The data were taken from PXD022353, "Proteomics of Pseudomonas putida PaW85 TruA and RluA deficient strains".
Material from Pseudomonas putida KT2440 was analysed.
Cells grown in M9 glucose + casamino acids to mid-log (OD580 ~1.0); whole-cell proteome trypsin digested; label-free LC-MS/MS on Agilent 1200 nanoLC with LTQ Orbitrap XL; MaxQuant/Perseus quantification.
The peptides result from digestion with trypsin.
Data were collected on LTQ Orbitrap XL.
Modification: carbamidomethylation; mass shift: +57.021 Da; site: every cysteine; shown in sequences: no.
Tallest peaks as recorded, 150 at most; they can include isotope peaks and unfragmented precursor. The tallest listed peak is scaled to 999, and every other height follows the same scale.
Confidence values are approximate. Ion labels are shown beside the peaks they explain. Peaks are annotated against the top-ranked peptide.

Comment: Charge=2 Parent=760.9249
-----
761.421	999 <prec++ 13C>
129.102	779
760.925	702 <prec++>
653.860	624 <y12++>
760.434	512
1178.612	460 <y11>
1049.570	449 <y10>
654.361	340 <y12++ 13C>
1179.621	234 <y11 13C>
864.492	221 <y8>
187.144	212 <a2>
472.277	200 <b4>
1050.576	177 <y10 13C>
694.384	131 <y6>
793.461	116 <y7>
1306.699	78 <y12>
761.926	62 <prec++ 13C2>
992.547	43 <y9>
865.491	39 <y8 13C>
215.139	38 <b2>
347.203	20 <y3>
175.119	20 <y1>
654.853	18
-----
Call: TLKEGQAVTFVATR
Assignment confidence: 0.99
Modifications: none
Chemical formula: C67H113N19O21
Calculated mass: 1519.8358 Da
Explained intensity: 80%
Bonds covered: 9 of 13
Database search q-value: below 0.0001
Taxon: Pseudomonas putida
Order not shown by the fragments: T1-L2, T9-V11, A12-T13